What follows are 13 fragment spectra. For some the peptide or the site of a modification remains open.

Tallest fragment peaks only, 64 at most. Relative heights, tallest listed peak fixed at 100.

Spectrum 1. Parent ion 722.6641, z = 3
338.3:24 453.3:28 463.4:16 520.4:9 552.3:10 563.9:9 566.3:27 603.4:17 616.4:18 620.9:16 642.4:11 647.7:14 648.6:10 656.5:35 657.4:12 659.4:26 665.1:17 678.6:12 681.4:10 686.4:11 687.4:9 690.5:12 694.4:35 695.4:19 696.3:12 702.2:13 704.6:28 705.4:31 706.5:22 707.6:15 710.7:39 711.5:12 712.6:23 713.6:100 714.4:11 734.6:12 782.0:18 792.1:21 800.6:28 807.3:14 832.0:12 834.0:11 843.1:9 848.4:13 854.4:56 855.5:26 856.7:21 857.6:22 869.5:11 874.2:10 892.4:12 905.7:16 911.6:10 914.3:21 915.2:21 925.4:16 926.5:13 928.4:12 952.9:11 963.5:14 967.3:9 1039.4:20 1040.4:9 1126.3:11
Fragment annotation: none
Match: no confident match

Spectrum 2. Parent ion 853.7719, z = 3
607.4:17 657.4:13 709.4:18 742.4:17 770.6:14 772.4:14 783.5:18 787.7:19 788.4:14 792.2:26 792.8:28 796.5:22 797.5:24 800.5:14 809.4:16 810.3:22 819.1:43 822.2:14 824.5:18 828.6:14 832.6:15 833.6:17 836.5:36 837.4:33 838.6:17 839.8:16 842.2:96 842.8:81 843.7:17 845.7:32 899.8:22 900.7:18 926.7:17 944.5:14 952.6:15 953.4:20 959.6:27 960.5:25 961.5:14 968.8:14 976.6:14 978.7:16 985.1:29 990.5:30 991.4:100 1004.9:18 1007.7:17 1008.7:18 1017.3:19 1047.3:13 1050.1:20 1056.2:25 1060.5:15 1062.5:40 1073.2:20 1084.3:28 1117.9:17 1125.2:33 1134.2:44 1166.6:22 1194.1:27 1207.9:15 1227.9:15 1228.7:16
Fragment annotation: none
Match: none found

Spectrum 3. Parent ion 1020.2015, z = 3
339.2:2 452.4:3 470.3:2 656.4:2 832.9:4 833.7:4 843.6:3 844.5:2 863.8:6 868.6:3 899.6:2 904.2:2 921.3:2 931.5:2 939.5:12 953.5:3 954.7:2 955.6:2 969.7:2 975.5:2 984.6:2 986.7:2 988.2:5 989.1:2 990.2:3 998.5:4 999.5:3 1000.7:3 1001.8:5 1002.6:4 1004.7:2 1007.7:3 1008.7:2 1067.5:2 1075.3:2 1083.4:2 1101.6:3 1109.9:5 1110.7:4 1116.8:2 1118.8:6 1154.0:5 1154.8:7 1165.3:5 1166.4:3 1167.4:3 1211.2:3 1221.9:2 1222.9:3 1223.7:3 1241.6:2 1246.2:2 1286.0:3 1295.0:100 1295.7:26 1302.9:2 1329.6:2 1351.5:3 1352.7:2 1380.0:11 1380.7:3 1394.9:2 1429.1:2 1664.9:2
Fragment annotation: none
Match: no peptide assigned

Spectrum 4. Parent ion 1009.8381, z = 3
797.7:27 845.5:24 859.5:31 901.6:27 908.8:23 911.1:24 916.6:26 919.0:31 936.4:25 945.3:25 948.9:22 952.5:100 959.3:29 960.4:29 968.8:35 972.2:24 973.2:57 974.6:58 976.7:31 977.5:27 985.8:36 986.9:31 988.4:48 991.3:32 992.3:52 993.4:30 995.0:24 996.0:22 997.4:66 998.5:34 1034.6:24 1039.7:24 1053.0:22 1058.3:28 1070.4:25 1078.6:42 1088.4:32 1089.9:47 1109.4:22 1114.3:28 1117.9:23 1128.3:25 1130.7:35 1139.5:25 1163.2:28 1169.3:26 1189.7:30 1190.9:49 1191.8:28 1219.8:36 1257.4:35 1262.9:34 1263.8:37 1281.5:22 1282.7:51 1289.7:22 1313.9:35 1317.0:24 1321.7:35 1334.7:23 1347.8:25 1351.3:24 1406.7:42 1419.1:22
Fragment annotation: none
Match: no confident match

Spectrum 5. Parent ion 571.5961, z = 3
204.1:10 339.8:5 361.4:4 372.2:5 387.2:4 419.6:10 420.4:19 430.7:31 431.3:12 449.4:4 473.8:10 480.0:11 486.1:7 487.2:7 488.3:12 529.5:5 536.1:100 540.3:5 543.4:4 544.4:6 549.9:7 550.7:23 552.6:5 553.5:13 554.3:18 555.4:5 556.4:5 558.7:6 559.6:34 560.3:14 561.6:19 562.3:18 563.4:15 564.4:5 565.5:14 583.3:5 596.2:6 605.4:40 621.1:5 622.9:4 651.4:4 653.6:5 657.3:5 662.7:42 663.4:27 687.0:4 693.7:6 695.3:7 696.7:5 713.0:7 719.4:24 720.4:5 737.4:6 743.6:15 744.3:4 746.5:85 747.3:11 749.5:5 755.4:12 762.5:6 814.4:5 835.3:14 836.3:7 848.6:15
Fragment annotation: 204.1 = y2 +GK, 562.3 = y5 +DKD, 387.2 = y7(2+) +PN, 430.7 = y8(2+) +S, 488.3 = y9(2+) +D, 561.6 = y10(2+) +F, 605.4 = y11(2+) +S, 662.7 = y12(2+) +D, 719.4 = y13(2+) +L, 372.2 = b3-NH3, 835.3 = b7-H2O, 746.5 = b13-H2O(2+), 480.0 = y13(3+) or y9-NH3(2+), 755.4 = b13(2+) or y7-H2O, 836.3 = b7-H2O M+1
Match: QFLDSFDSPNDKDGK - secure
Mods: none | Calculated monoisotopic mass: 1711.7689 Da | Share of listed intensity explained: 39% | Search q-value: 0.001

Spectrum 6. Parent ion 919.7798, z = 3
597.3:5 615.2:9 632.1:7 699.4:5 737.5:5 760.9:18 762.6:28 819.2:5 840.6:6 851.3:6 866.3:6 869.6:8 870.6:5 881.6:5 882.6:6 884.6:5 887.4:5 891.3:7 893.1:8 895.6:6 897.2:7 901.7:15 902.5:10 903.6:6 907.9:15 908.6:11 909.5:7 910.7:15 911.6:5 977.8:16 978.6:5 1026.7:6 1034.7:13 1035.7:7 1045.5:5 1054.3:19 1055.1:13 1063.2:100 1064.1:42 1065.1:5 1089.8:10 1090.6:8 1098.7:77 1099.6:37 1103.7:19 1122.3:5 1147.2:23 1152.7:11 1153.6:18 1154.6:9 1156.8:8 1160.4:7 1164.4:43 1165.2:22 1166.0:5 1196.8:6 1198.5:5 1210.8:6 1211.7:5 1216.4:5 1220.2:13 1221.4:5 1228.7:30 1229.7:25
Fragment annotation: none
Match: not identified

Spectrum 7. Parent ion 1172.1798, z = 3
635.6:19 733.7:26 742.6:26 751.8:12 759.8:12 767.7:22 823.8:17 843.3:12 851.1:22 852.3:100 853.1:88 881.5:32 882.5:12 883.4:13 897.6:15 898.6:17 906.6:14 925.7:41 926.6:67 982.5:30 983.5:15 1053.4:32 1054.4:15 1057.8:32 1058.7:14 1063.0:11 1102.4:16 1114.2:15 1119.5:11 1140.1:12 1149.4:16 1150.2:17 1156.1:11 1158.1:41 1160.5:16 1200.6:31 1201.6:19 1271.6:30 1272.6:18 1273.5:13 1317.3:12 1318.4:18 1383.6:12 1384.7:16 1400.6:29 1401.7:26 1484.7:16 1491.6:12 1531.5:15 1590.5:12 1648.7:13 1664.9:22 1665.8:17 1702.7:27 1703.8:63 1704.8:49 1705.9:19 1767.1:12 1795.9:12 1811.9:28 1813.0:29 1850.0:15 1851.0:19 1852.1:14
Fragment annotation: none
Match: no peptide assigned

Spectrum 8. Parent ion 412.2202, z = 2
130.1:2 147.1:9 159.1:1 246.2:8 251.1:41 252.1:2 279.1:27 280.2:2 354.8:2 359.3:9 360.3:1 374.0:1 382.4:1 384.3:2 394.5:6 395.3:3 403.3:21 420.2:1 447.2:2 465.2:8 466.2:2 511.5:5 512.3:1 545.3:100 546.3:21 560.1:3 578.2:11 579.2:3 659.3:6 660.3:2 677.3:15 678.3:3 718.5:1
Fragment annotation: none
Match: unknown

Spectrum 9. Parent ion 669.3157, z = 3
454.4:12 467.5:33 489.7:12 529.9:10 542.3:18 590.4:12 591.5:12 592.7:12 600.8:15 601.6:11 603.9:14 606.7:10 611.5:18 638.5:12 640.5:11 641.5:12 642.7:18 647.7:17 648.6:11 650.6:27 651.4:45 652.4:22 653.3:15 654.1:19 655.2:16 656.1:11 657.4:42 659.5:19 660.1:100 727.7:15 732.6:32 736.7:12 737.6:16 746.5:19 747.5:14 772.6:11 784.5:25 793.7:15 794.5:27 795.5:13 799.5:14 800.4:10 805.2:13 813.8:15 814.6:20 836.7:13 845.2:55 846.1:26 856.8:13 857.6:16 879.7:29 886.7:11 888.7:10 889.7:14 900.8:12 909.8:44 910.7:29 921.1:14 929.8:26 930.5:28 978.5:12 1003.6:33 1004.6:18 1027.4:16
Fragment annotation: none
Match: unidentified

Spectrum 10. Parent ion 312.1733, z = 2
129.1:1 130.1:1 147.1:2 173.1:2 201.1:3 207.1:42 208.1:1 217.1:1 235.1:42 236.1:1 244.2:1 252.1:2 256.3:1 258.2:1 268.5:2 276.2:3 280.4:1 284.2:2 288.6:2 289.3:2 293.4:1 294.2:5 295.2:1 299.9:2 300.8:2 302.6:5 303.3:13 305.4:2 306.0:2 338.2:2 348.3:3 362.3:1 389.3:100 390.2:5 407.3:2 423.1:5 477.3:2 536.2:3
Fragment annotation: none
Match: no confident match

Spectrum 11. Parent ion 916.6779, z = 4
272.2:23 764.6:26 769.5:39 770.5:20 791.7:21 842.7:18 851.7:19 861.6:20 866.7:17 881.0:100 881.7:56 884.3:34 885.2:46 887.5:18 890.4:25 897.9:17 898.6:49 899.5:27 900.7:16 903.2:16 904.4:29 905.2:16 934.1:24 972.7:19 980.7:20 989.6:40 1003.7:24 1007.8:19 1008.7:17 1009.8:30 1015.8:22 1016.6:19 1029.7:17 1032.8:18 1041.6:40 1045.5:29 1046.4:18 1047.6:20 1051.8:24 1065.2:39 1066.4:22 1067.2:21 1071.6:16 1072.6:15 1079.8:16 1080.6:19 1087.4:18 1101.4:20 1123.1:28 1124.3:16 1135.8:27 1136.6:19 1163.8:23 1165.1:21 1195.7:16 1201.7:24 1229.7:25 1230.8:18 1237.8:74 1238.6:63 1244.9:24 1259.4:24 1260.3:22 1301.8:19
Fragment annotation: none
Match: unassigned

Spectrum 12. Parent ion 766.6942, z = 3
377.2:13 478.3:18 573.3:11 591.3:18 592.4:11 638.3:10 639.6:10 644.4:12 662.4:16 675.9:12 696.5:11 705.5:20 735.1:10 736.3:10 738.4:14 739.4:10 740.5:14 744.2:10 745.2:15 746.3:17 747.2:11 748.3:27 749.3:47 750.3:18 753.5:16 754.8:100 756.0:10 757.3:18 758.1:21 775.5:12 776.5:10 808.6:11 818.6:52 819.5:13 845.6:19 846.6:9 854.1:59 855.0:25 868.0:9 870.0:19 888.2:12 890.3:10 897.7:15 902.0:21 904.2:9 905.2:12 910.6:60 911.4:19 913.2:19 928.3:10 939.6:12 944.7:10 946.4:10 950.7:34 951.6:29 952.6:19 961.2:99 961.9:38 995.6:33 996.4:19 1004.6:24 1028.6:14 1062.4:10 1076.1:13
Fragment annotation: none
Match: unknown

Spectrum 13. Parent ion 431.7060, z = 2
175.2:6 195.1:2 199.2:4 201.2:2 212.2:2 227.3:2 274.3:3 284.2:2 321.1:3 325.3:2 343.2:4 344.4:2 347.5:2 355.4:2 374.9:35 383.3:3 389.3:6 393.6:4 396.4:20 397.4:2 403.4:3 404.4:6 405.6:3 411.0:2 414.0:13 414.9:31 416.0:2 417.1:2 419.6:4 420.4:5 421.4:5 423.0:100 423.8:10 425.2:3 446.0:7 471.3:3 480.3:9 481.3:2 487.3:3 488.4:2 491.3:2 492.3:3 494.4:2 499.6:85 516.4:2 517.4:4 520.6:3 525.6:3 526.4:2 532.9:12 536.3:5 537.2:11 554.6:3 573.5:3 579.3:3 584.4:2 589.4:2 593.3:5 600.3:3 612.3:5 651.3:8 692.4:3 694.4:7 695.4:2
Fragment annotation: 175.2 = y1 +R, 274.3 = y2 +V, 536.3 = y4 +DF, 651.3 = y5 +D, 374.9 = y6(2+) +P, 212.2 = b2 +NP, 195.1 = b2-NH3, 425.2 = b4-NH3, 423.0 = parent-H2O(2+)
Match: NPDDFVR - probable
Mods: none | Calculated monoisotopic mass: 861.3981 Da | Share of listed intensity explained: 33% | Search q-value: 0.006

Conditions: Derived from Magallana gigas. The digesting enzyme was trypsin. Fragment m/z values are accurate only to about 0.5.